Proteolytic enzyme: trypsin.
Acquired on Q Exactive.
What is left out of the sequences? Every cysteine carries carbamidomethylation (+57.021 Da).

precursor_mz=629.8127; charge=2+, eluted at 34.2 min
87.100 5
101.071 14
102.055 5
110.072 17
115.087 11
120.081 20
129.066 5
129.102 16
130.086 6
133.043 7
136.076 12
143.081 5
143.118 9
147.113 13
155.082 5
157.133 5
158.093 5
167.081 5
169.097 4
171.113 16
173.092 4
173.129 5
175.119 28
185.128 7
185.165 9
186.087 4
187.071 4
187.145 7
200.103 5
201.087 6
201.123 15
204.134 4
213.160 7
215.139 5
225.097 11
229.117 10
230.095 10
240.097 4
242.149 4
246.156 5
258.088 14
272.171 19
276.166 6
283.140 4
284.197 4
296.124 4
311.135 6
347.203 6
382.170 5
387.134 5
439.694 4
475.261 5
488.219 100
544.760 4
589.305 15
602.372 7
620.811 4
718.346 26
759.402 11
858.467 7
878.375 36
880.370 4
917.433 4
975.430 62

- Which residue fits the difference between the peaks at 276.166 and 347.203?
  The distance between the peaks is 71.037, which fits the residue mass of alanine (A), 71.037.

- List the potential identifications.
  - LGLPCENQATR [0.99]

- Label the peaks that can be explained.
  101.071 (imm. Q); 102.055 (imm. E); 133.043 (imm. C(cam)); 143.118 (a2); 155.082 (int AT-H2O); 158.093 (y1-NH3); 171.113 (b2); 173.092 (int AT); 175.119 (y1); 200.103 (int QA); 276.166 (y2); 284.197 (b3); 347.203 (y3); 387.134 (int PCE); 439.694 (y7(2+)); 475.261 (y4); 488.219 (y8(2+)); 544.760 (y9(2+)); 589.305 (y5); 620.811 (precursor-H2O(2+)); 718.346 (y6); 878.375 (y7); 975.430 (y8)

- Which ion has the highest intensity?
  m/z 488.219 corresponds to y8(2+), i.e. the last 8 residues (PCENQATR), charge 2+.